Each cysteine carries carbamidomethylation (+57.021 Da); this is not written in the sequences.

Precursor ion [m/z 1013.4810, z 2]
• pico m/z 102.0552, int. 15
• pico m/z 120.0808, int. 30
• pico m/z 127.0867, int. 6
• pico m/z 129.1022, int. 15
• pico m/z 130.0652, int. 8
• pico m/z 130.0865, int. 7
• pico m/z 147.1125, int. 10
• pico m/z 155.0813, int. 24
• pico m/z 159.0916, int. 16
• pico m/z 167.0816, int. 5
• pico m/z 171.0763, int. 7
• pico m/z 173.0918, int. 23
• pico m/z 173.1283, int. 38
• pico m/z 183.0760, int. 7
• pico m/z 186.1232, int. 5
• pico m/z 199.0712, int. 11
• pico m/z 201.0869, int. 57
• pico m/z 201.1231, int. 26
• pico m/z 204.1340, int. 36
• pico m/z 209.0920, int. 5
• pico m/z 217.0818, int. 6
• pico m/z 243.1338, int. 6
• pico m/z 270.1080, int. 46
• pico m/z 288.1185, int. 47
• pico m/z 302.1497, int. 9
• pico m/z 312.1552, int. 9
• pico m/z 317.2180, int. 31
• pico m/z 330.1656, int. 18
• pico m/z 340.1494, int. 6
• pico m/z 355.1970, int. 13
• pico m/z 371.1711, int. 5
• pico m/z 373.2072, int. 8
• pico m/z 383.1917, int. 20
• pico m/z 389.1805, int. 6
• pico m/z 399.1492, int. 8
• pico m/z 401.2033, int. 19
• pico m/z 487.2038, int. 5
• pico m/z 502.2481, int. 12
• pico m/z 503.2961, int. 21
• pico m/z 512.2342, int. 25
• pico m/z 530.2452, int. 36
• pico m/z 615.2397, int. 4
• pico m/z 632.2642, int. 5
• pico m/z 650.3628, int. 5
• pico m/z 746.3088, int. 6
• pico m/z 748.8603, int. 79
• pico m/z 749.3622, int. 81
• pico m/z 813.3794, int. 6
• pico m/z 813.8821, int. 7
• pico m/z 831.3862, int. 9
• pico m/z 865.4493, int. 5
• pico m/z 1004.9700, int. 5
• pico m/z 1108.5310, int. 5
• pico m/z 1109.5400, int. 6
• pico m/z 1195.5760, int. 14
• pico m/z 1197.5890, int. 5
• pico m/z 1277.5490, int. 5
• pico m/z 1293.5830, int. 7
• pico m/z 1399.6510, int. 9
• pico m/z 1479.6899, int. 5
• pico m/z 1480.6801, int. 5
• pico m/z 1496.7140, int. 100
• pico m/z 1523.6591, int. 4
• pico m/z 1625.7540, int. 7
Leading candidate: AESLEPGFSNENTFWLGK - 99%
Modifications: none
Theoretical neutral mass: 2024.9480 Da
Share of listed intensity explained: 92%
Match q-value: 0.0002
Protein match: Bm9285 (Bm9285, A0A1U7F3C2)
Location: 205-222
Precursor neutral mass: 2024.947 Da
Order not fixed by the main ion series: A1-E2, G7-F8, N10-E11, N12-T13
Assigned peaks:
mz,ion
1496.7140,y13
749.3622,y13^2 13C
748.8603,y13^2
201.0869,b2
288.1185,b3
270.1080,b3-H2O
173.1283,int SL-CO
204.1340,y2
530.2452,b5
317.2180,y3
120.0808,imm(F)
201.1231,int SL
512.2342,b5-H2O
155.0813,int PG
173.0918,a2
503.2961,y4
383.1917,b4-H2O
401.2033,b4
330.1656,int ESL
159.0916,imm(W)
102.0552,imm(E)
129.1022,y1-H2O
1195.5760,y10
502.2481,a5
199.0712,int ES-H2O
147.1125,y1
312.1552,int ESL-H2O
831.3862,b8
302.1497,int PGF
1399.6510,y12
373.2072,a4
183.0760,b2-H2O
813.8821,y14^2 13C
130.0865,y1-NH3
1625.7540,y14
217.0818,int ES
1109.5400,y9 13C
243.1338,int LE
389.1805,int PGFS
127.0867,int PG-CO
813.3794,y14^2
865.4493,y7
1108.5310,y9
186.1232,y2-H2O
1479.6899,y13-NH3
1004.9700,prec-NH3^2
632.2642,int PGFSNE
650.3628,y5
1523.6591,b14

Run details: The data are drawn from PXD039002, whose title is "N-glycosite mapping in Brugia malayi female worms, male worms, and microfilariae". Species of origin: Brugia malayi. Sample conditions: material: whole worms; time: adult male; treatment: PNGase F deglycosylation in 18O water; extract: total tryptic peptides (no enrichment). The proteins were cleaved with trypsin. Data acquired on Q Exactive.